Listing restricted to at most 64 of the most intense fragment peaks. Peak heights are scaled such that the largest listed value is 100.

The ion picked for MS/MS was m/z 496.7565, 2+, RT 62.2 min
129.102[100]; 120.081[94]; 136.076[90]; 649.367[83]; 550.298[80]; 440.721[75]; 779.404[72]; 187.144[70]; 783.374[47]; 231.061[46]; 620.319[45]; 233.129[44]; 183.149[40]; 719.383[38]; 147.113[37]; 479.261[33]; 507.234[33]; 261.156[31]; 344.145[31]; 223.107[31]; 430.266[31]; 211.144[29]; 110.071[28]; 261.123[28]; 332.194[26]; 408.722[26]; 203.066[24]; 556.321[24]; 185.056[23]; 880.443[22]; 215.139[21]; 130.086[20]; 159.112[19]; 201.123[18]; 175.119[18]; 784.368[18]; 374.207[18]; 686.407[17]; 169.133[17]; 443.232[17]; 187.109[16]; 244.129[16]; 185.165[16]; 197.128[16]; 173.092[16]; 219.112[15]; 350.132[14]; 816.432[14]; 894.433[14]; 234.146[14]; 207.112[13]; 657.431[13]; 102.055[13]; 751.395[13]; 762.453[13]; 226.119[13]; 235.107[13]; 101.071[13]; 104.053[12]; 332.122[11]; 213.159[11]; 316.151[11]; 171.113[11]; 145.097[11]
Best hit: DDIVAFANK [almost certain, 99%]
PTMs: none
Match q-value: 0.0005
Neutral mass: 991.498 Da
Residues the ladder does not order: none
Assigned peaks:
120.08 F immonium
129.10 y1-H2O
130.09 y1-NH3
147.11 y1
203.07 a2
231.06 b2
244.13 y2-NH3
261.16 y2
316.15 a3
332.19 y3
344.15 b3
479.26 y4
550.30 y5
649.37 y6
762.45 y7

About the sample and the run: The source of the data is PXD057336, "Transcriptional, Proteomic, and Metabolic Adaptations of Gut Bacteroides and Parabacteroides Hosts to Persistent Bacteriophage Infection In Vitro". Pellets and lyophilized supernatants were lysed in SDS/TEAB, reduced with DTT, alkylated with IAA and trypsin-digested on S-Trap columns. 1D nanoLC-MS/MS ran on a 75 cm C18 column with a 140 min gradient on an Orbitrap Exploris 480, top-15 DDA. Digestion of the proteins employed trypsin. Acquisition: HCD on Orbitrap Exploris 480.